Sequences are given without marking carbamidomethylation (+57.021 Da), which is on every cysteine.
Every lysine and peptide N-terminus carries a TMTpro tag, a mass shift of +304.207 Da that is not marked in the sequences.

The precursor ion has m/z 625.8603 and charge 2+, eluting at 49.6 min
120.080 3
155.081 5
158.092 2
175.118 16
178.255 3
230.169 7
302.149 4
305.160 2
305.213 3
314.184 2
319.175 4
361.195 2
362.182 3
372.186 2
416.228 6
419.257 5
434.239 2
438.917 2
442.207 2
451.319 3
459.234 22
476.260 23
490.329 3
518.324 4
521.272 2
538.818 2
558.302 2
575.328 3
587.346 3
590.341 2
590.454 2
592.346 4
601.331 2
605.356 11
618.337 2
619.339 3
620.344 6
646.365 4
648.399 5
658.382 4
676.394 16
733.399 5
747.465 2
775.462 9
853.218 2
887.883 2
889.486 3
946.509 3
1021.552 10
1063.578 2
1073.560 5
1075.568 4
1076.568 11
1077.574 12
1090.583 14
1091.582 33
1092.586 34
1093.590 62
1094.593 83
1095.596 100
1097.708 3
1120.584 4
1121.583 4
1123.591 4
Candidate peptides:
  GGVSAVPGFR (very strong, 99%)
Modifications: only the fixed ones | Elemental formula: C50[13C]7H92N14[15N]2O15 | Monoisotopic mass: 1249.7104 Da | Precursor error: -3.4 ppm | Backbone bonds with an ion: 7 of 9 | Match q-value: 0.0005 | Source protein: Collagen alpha-2(IV) chain (COL4A2, P08572) | Position in protein: 1443-1452 | Taxon: Homo sapiens | Precursor neutral mass: 1249.706 Da | Residues the ladder does not order: P7-F9
Fragment matches: 120.080 = imm. F; 158.092 = y1-NH3; 175.118 = y1; 302.149 = internal PGF; 305.160 = y2-NH3; 305.213 = cleaved tag; 361.195 = y3-H2O; 362.182 = y3-NH3; 419.257 = b2; 459.234 = y4-NH3; 476.260 = y4; 490.329 = a3; 518.324 = b3; 558.302 = y5-NH3; 575.328 = y5; 587.346 = b4-H2O; 605.356 = b4; 646.365 = y6; 648.399 = a5; 658.382 = b5-H2O; 676.394 = b5; 733.399 = y7; 747.465 = a6; 775.462 = b6; 889.486 = y9

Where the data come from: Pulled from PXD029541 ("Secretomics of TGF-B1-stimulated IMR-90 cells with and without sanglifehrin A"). The sample comes from Homo sapiens. Experimental condition: strain: IMR-90; material: lung fibroblast culture supernatant (secretome); method: TMT multiplexed, Orbitrap Fusion Lumos; extract: tryptic peptides. Digestion was done with trypsin.